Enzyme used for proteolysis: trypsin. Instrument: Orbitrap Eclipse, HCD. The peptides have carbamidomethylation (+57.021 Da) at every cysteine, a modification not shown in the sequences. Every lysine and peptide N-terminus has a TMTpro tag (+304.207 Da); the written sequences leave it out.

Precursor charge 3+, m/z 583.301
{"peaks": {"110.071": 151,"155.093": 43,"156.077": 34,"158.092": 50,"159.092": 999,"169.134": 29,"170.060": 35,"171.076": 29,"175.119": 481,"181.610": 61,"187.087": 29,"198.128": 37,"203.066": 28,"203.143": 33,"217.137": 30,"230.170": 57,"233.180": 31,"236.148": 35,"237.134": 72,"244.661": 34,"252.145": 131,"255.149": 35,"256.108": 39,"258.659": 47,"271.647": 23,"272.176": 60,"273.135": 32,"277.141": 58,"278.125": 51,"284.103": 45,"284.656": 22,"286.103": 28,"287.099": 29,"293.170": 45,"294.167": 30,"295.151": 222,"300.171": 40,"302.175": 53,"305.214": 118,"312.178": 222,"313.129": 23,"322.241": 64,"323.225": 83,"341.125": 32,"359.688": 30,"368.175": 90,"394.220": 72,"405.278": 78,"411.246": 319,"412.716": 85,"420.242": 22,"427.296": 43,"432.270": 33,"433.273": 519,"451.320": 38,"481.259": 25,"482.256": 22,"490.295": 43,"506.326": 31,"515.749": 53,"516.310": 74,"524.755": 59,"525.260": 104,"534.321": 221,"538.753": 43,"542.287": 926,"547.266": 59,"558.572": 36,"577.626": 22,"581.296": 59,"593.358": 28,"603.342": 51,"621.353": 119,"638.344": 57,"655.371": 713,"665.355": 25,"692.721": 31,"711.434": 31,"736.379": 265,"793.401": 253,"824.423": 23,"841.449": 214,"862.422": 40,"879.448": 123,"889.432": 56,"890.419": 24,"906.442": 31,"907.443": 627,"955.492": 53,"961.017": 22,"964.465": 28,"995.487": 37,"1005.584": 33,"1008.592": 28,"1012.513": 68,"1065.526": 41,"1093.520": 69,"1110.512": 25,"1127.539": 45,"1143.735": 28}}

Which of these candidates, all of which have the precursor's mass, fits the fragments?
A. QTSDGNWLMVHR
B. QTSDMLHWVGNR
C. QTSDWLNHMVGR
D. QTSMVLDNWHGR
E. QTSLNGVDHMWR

Candidate A.

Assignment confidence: very high
Peak assignments:
159.092	imm(W)
542.287	y4
655.371	y5
907.443	b6
433.273	b1
175.119	y1
411.246	y3
736.379	b4
793.401	b5
312.178	y2
295.151	y2-NH3
534.321	b2
841.449	y6
110.071	imm(H)
879.448	a6
621.353	b3
305.214	intact tag
525.260	y4-NH3
368.175	int(MVH)
412.716	y6-NH3(2+)
405.278	a1
516.310	b2-H2O
394.220	y3-NH3
237.134	int(VH)
1093.520	b7
1012.513	y8
272.176	int(WL-CO)
638.344	y5-NH3
889.432	b6-H2O
955.492	y7
603.342	b3-H2O
158.092	y1-NH3
1127.539	y9
1065.526	a7
300.171	int(WL)
995.487	y8-NH3
506.326	a2
294.167	y2-H2O
287.099	int(DGN)
593.358	a3
203.066	int(SD)
1110.512	y9-NH3
481.259	int(LMVH)
890.419	b6-NH3
824.423	y6-NH3
271.647	y4(2+)
577.626	precursor-NH3(3+)